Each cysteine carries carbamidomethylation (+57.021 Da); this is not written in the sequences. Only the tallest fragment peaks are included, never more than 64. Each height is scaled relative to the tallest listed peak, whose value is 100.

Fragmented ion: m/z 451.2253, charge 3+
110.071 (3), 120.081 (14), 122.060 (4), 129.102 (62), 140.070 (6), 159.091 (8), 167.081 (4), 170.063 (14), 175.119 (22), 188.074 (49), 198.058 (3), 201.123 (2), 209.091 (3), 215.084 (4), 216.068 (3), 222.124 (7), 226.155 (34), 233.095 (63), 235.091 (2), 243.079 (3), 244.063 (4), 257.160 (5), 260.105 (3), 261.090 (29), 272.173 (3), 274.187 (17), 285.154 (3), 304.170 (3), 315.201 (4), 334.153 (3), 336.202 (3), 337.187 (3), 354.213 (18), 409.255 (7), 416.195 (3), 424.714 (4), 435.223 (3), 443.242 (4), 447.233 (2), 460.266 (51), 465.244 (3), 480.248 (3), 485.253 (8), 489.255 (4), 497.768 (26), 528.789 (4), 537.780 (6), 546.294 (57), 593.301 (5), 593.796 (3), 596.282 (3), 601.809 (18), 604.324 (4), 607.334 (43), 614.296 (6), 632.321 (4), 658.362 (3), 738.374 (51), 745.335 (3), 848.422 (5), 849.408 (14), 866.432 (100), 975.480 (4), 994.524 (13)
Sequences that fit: {"MEPKQMFWVR": "99%"}
Modifications: none | Calculated mass: 1350.6577 Da | Explained intensity: 73% | Bond coverage: 8 of 9 | Protein match: Acyl-coenzyme A thioesterase 8 (ACOT8, O14734) | Position in protein: 201-210 | Species: Homo sapiens | Precursor neutral mass: 1350.654 Da
Explained peaks: y6 = 866.432; a2 = 233.095; y8++ = 546.294; y3 = 460.266; y5 = 738.374; y4 = 607.334; int(PK) = 226.155; b2 = 261.090; y7++ = 497.768; y1 = 175.119; y9-H2O++ = 601.809; int(PKQ) = 354.213; y2 = 274.187; y6-NH3 = 849.408; Imm-F = 120.081; y7 = 994.524; int(PKQM) = 485.253; Imm-W = 159.091; y3-NH3++ = 222.124; y8-NH3++ = 537.780; b5 = 614.296; y2-NH3 = 257.160; y7-NH3++ = 489.255; int(PKQMF) = 632.321; y3-NH3 = 443.242; b2-H2O = 243.079; b5-H2O = 596.282; b6 = 745.335; int(FW) = 334.153; y4++ = 304.170; int(QM) = 260.105

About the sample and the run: Sample origin: Homo sapiens. Proteolytic enzyme: trypsin. Fragmentation type: HCD.